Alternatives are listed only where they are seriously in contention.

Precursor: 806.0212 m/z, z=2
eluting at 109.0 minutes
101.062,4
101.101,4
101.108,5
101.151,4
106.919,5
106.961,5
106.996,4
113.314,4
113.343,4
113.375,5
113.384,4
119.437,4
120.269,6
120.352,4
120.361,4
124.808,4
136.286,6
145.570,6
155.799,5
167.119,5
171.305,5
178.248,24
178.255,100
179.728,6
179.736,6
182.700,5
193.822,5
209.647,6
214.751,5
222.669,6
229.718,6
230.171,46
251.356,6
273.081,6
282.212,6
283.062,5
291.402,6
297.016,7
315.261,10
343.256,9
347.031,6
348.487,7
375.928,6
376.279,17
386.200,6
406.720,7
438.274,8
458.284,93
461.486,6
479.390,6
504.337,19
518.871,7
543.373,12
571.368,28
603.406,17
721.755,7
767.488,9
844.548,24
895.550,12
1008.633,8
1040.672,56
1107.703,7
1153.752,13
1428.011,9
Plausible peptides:
1. [TMT6plex]-LDIPVGALVQK[TMT6plex] | 0.99
Modified residues: a TMT 6/10/11-plex tag on the N-terminus and a TMT 6/10/11-plex tag on K11
Formula: C69[13C]8H133N15[15N]2O19
Precursor mass error: +6.6 ppm
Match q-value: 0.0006
Source protein: Chaperone protein ClpB (clpB, B8FXB9)
Position in protein: 55-65
Organism: Desulfitobacterium hafniense
Observed mass: 1610.028 Da
Residues the ladder does not order: P4-V5, G6-A7
Identified fragments:
tag ion: 230.171
a1: 315.261
b1: 343.256
y1: 376.279
internal PVGAL: 438.274
b2: 458.284
y2: 504.337
a3: 543.373
b3: 571.368
y3: 603.406
b5: 767.488
y6: 844.548
b7: 895.550
b8: 1008.633
y8: 1040.672
b9: 1107.703
y9: 1153.752

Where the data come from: Taxon: Desulfitobacterium hafniense DCB-2. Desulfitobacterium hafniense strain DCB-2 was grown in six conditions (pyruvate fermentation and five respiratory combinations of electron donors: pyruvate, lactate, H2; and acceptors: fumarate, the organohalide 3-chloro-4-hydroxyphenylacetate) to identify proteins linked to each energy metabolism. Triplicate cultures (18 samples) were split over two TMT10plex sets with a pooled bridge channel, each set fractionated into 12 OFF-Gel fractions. Sample conditions: strain: DCB-2; material: cells; extract: OFF-Gel peptide fraction; fraction: 03. Proteolysis: trypsin. Precursors were fragmented using HCD; instrument: Orbitrap Fusion Lumos.